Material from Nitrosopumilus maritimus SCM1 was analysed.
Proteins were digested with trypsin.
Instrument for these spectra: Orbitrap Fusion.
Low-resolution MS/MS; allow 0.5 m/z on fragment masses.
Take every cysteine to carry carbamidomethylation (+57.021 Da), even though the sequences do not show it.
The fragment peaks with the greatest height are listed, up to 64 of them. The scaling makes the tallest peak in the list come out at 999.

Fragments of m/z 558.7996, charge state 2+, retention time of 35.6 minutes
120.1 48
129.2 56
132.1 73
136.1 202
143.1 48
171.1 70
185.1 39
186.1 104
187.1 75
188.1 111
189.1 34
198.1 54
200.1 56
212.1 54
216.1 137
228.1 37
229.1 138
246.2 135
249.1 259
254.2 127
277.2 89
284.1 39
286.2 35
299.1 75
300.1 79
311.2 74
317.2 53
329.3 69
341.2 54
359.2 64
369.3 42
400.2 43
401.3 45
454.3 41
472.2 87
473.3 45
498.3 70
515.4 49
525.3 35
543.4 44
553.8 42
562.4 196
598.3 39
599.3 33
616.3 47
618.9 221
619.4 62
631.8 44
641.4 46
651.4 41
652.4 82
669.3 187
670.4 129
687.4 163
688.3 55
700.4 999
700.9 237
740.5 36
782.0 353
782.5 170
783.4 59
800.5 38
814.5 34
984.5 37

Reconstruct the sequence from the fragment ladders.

In neutral form, the 2+ precursor at m/z 558.7996 has a mass of 1115.585 Da.

y-ion ladder, read starting at the C-terminus, from H2O plus a proton (19.018):
y1 132.1: +113.1 = L/I
y2 246.2: +114.1 = N
y3 317.2: +71.0 = A
Step from the last y ion to MH+: 799.4 = residues left unassigned

b ladder, read from the N-terminal end, beginning with a proton (1.007):
b2 216.1: +215.1 = a gap, perhaps K/Q + S, or N + T
b3 329.3: +113.2 = L/I
b4 400.2: +70.9 = A
b5 515.4: +115.2 = D
b6 616.3: +100.9 = T
b7 687.4: +71.1 = A
b8 800.5: +113.1 = L/I
Last b ion to whole peptide (MH+, less water): 298.1 = residues left unassigned

That gives [gap 215.1]LADTALANL; these steps do not settle the rest. L stands for leucine or isoleucine, which have the same mass.

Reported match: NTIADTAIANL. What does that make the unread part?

NT accounts for the 215.1 gap (calc. 215.091).
The peptide's calculated mass is 1115.582 Da.

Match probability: 99%
Explained peaks:
* 132.1 = y1
* 188.1 = a2
* 198.1 = b2-18
* 216.1 = b2
* 228.1 = y2-18
* 229.1 = y2-17
* 246.2 = y2
* 299.1 = y3-18
* 300.1 = y3-17
* 311.2 = b3-18
* 317.2 = y3
* 329.3 = b3
* 400.2 = b4
* 498.3 = b5-17
* 515.4 = b5
* 598.3 = b6-18
* 616.3 = b6
* 669.3 = b7-18
* 687.4 = b7
* 688.3 = b7+i
* 700.4 = y7-17
* 782.5 = b8-18
* 800.5 = b8
* 984.5 = y10-18